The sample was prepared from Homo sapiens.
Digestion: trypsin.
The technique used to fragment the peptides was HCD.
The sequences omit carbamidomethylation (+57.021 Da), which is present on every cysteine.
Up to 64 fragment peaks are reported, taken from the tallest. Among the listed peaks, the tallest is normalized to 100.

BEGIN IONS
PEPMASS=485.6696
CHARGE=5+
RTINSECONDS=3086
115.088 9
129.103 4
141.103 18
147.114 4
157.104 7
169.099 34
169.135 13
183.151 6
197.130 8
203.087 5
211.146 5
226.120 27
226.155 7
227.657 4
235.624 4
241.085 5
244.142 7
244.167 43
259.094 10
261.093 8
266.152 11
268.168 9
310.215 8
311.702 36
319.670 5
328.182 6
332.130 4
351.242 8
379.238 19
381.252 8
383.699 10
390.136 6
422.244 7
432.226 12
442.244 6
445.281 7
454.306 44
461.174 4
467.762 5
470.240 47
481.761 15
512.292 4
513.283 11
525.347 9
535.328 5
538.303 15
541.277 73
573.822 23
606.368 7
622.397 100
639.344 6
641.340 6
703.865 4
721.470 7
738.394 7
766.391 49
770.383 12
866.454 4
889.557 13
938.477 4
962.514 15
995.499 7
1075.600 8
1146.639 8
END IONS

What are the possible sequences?
RSPEAPQPVIAMEEPAVPAPLPK
ID confidence: 99%

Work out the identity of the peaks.
147.114 = y(1); 244.167 = y(2); 454.306 = y(4); 227.657 = y(4) 2+; 525.347 = y(5); 622.397 = y(6); 311.702 = y(6) 2+; 721.470 = y(7); 889.557 = y(9); 445.281 = y(9) 2+; 244.142 = b(2); 470.240 = b(4); 235.624 = b(4) 2+; 541.277 = b(5); 319.670 = b(6) 2+; 766.391 = b(7); 383.699 = b(7) 2+; 432.226 = b(8) 2+; 962.514 = b(9); 481.761 = b(9) 2+; 1075.600 = b(10); 538.303 = b(10) 2+; 1146.639 = b(11); 573.822 = b(11) 2+; 639.344 = b(12) 2+; 703.865 = b(13) 2+; 129.103 = y(1)-H2O; 226.155 = y(2)-H2O; 442.244 = a(4); 513.283 = a(5); 738.394 = a(7); 141.103 = internal-AP-CO; 169.099 = internal-AP; 169.135 = internal-PV-CO; 183.151 = internal-PL-CO; 197.130 = internal-PV; 203.087 = internal-AM; 211.146 = internal-PL; 226.120 = internal-PQ; 241.085 = internal-EE-H2O; 259.094 = internal-EE; 261.093 = internal-ME; 266.152 = internal-PAP; 268.168 = internal-PAV; 310.215 = internal-PVI; 332.130 = internal-AME; 379.238 = internal-PAPL; 381.252 = internal-PVIA; 390.136 = internal-MEE; 422.244 = internal-PQPV; 461.174 = internal-AMEE; 512.292 = internal-PVIAM; 535.328 = internal-PQPVI; 606.368 = internal-PQPVIA; 641.340 = internal-PVIAME

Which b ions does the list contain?
b2, b4, b5, b6, b7, b8, b9, b10, b11, b12 and b13.

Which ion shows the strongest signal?
The peak at m/z 622.397 is the ion y(6), which here means the last 6 residues (PAPLPK), charge 1+.

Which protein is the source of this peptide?
Hematopoietic lineage cell-specific protein (HCLS1, P14317), residues 274 to 296.

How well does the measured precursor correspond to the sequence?
Error +9.6 ppm vs. calculated m/z 485.6649.